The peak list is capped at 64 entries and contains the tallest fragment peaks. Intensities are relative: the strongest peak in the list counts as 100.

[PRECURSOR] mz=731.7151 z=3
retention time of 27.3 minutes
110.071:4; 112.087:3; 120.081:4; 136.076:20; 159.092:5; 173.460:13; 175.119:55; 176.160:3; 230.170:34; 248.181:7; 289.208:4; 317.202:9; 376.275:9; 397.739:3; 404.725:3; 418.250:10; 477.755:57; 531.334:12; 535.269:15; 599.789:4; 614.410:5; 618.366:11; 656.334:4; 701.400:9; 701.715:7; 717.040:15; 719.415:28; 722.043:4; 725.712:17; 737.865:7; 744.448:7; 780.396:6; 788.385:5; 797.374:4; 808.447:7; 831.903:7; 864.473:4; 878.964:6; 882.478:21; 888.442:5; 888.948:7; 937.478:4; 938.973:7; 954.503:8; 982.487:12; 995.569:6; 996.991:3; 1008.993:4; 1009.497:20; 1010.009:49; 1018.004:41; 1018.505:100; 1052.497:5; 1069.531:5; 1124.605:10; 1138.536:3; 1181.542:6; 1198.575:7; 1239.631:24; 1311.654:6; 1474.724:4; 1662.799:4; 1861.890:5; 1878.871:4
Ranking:
* [TMT6plex]-STLSTYLEDC[Carbamidomethyl]K[TMT6plex]FDR 0.99
Molecular formula: C90[13C]8H155N21[15N]2O31S
Matched intensity: 64%
Protein match: COMM domain-containing protein 3 (COMMD3, Q9UBI1)
Neutral mass: 2192.123 Da
Fragment matches:
112.087,immonium R-NH3
120.081,immonium F
136.076,immonium Y
175.119,y1
230.170,cleaved tag
289.208,a1
317.202,b1
397.739,y4²⁺
418.250,b2
477.755,y5²⁺
531.334,b3
535.269,y6²⁺
599.789,y7²⁺
618.366,b4
656.334,y8²⁺
701.400,b5-H2O
719.415,b5
725.712,prec-H2O³⁺
737.865,y9²⁺
780.396,internal DC[Carbamidomethyl]K[TMT6plex]F
788.385,y10²⁺
831.903,y11²⁺
864.473,b6-H2O
878.964,b11²⁺
882.478,b6
888.442,y12²⁺
888.948,y12²⁺+i
937.478,y5-NH3
938.973,y13²⁺
954.503,y5
995.569,b7
1010.009,b13²⁺
1052.497,y6-NH3
1069.531,y6
1124.605,b8
1181.542,y7-NH3
1198.575,y7
1239.631,b9
1311.654,y8
1474.724,y9
1662.799,y11

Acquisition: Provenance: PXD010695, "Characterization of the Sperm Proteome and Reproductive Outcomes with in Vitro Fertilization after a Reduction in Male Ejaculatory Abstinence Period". The sample originates from Homo sapiens. Cleavage enzyme: trypsin. The fragmentation method was HCD, and the measurements were made on Orbitrap Fusion.